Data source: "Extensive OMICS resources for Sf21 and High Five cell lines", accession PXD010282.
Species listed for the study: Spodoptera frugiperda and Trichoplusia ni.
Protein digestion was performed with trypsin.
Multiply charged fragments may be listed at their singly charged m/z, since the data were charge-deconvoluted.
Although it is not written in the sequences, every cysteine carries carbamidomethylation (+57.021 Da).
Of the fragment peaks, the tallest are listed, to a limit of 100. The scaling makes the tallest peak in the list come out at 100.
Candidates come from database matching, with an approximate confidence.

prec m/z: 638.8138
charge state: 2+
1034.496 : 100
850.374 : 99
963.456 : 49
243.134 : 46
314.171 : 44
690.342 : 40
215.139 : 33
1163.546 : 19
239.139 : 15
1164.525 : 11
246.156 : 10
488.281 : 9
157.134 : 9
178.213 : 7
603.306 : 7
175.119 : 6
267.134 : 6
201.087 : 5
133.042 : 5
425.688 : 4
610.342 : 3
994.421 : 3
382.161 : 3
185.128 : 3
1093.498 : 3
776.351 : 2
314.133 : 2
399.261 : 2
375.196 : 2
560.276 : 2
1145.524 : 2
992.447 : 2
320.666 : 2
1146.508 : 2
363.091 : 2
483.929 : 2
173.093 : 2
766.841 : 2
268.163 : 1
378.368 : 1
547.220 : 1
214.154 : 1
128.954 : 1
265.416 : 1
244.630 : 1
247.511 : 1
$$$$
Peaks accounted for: 133.042 immonium C(cam); 157.134 int AL-CO; 173.093 int EA-CO; 175.119 y1; 185.128 int AL; 201.087 int EA; 215.139 a2; 243.134 b2; 246.156 y2; 314.171 b3; 375.196 y3; 425.688 y7^2; 488.281 y4; 603.306 y5; 690.342 y6; 850.374 y7; 963.456 y8; 1034.496 y9; 1145.524 y10-H2O; 1146.508 y10-NH3; 1163.546 y10
Candidate sequences:
1. IEALCSDLEAR (confidence 99%)
Formula: C52H89N15O20S
Theoretical neutral mass: 1275.6129 Da
Error: +0.1 ppm
Intensity explained: 87%
Taxon: Trichoplusia ni
Order not shown by the fragments: none